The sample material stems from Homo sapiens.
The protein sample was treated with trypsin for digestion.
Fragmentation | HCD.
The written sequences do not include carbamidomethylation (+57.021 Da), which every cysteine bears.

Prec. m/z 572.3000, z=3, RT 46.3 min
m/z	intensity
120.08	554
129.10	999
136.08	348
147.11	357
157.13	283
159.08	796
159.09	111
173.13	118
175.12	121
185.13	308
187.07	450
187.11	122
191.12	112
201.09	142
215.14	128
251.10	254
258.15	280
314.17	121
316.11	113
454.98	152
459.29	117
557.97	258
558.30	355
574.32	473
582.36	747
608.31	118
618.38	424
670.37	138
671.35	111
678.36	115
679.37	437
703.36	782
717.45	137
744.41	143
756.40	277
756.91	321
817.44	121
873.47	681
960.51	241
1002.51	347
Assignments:
  129.10 y_1-H2O
  147.11 y_1
  258.15 y_2-NH3
  316.11 EDA internal
  459.29 y_4
  558.30 y_10^2
  574.32 y_5
  670.37 y_12-H2O^2
  679.37 y_12^2
  703.36 y_6
  873.47 y_8
  1002.51 y_9
Peptide matches: {"(carb)-DAKNKLEGLEDALQK": "highly likely"}
Calculated mass: 1713.8897 Da
Error: -6.7 ppm
Share of listed intensity explained: 42%
Bond coverage: 8 of 14
Precursor neutral mass: 1713.878 Da